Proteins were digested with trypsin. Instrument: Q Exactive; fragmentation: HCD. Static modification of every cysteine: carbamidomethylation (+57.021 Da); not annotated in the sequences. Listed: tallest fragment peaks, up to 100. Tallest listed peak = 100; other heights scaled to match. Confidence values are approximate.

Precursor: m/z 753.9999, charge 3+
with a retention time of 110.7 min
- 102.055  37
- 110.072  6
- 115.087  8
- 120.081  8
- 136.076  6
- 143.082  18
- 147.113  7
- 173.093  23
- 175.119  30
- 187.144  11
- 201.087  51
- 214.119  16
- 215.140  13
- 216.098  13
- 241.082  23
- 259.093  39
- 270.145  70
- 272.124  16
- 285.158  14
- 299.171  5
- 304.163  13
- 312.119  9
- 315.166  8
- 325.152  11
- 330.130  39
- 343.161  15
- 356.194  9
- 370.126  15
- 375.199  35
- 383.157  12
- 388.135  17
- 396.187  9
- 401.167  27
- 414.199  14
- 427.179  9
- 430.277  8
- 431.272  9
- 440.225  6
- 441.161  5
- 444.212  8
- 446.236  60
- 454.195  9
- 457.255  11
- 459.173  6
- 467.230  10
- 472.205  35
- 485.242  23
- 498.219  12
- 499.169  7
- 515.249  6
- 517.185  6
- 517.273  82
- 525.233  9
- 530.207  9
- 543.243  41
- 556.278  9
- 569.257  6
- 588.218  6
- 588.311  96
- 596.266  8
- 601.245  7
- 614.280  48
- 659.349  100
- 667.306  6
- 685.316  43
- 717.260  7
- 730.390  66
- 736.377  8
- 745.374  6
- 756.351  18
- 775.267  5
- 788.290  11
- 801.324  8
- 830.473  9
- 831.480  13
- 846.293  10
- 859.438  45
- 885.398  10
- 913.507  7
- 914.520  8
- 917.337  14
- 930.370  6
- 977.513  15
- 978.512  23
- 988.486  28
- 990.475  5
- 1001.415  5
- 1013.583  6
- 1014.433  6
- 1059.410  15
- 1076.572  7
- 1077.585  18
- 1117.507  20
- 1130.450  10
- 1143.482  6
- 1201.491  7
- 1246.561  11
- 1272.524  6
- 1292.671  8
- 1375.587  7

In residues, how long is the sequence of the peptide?
The peptide has 23 residues.

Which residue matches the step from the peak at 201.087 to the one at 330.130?
Taking the difference yields 129.043, in agreement with glutamate (E), residue mass 129.043.

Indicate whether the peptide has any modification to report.
No, nothing to report.

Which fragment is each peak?
102.055 immonium E, 115.087 internal-AA-CO, 143.082 internal-AA, 173.093 a2, 175.119 y1, 201.087 b2, 214.119 internal-AAA, 241.082 internal-EE-H2O, 259.093 internal-EE, 272.124 internal-EAA, 285.158 internal-AAAA, 304.163 y2, 312.119 b3-H2O, 330.130 b3, 343.161 internal-EAAA, 370.126 internal-EEE-H2O, 375.199 y3, 383.157 b4-H2O, 388.135 internal-EEE, 401.167 b4, 444.212 a5, 446.236 y4, 454.195 b5-H2O, 459.173 internal-AEEE, 472.205 b5, 515.249 a6, 517.273 y5, 525.233 b6-H2O, 543.243 b6, 588.311 y6, 596.266 b7-H2O, 614.280 b7, 659.349 y7, 667.306 b8-H2O, 685.316 b8, 730.390 y8, 756.351 b9, 885.398 b10, 1014.433 b11, 1117.507 y11, 1143.482 b12, 1246.561 y12, 1272.524 b13

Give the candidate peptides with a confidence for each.
AEEAAAAAAEEEEEEAAAAAAER (prob. 0.99)

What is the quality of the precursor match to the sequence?
Theoretical m/z = 753.9998, thus error = +0.2 ppm.